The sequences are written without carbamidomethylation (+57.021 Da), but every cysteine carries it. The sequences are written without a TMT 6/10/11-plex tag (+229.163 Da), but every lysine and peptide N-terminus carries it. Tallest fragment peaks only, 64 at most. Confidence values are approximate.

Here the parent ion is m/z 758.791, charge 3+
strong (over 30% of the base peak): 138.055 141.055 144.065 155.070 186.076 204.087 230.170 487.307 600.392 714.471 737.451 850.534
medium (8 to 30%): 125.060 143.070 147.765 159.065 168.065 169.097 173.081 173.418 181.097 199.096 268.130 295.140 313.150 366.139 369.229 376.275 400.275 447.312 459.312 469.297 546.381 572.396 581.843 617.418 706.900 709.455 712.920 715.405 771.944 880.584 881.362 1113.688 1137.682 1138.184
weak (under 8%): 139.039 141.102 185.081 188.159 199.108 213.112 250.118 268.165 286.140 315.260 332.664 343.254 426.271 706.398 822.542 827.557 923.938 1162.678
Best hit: LGSLHLPTNPTSLPAVAK
Chance of being right: 99%
Molecular formula: C98[13C]8H178N24[15N]2O28
Monoisotopic mass: 2273.3513 Da
Explained intensity: 52%
Neutral mass: 2273.351 Da
Peak assignments:
* 230.170 = tag ion
* 268.130 = internal PTS-H2O
* 268.165 = internal PAV
* 286.140 = internal PTS
* 295.140 = internal PTN-H2O
* 313.150 = internal PTN
* 315.260 = a1
* 343.254 = b1
* 369.229 = b5^2
* 376.275 = y1
* 400.275 = b2
* 447.312 = y2
* 459.312 = a3
* 469.297 = b3-H2O
* 487.307 = b3
* 546.381 = y3
* 572.396 = a4
* 581.843 = b9^2
* 600.392 = b4
* 617.418 = y4
* 709.455 = a5
* 712.920 = y12^2
* 714.471 = y5
* 715.405 = b12-H2O^2
* 737.451 = b5
* 771.944 = b13-H2O^2
* 822.542 = a6
* 827.557 = y6
* 850.534 = b6
* 1137.682 = precursor^2
* 1138.184 = precursor^2 isotope
* 1162.678 = b9

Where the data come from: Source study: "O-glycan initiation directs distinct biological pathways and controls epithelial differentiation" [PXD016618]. Organism of origin: Homo sapiens. Reduction, alkylation, tryptic digestion, neuraminidase desialylation, TMT10plex labelling of wild type and GALNT1/2/3 knockout clones, Jacalin lectin weak affinity enrichment, high pH fractionation; nanoLC on Orbitrap Fusion with HCD/ETD fragmentation. The sample: run type: fraction series; strain: HaCaT; material: keratinocyte cell line; extract: Jacalin lectin enriched desialylated O-glycopeptides; method: TMT10plex, Orbitrap Fusion, HCD/ETD; mixed conditions: wild type, GALNT1 knockout, GALNT2 knockout, GALNT3 knockout (three clones each); fraction: high pH fraction 8. Protease for the digest: trypsin.